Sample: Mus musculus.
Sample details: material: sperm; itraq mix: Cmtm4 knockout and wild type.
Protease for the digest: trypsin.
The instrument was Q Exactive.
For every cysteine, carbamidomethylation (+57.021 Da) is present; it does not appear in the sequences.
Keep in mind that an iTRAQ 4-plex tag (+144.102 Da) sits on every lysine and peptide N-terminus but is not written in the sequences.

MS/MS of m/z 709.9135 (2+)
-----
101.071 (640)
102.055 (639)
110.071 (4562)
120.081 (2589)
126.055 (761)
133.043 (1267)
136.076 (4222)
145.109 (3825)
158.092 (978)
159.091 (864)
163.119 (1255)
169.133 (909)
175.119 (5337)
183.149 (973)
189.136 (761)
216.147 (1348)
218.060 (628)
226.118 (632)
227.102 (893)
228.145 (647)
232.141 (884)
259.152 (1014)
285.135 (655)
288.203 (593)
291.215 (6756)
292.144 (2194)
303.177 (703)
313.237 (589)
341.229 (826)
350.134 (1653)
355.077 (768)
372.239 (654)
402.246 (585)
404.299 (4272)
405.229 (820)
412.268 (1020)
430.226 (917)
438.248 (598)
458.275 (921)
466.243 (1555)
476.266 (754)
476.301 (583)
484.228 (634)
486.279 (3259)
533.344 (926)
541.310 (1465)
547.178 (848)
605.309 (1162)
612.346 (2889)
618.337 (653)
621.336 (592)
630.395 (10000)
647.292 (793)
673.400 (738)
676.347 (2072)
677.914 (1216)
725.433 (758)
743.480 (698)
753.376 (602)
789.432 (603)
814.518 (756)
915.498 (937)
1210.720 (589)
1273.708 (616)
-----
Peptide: M(ox)IAEAIPELK
Assignment confidence: firm
Modified residues: oxidation on M1
Formula: C58[13C]6H111N13[15N]2O18S
Calculated monoisotopic mass: 1417.8094 Da
Cleavages seen: 9 of 9
Source protein: Malate dehydrogenase, mitochondrial (Mdh2, P08249)
Precursor neutral mass: 1417.812 Da
Order not shown by the fragments: none
Fragment ions: E immonium = 102.055 | tag ion = 145.109 | y1 = 291.215 | b1 = 292.144 | b2-CH4SO = 341.229 | y5^2 = 372.239 | y2 = 404.299 | b2 = 405.229 | b3-CH4SO = 412.268 | b3 = 476.266 | y3 = 533.344 | b4-CH4SO = 541.310 | b4 = 605.309 | b5-CH4SO = 612.346 | y4 = 630.395 | b5 = 676.347 | precursor-CH4SO^2 = 677.914 | b6-CH4SO = 725.433 | y5 = 743.480 | b6 = 789.432 | y6 = 814.518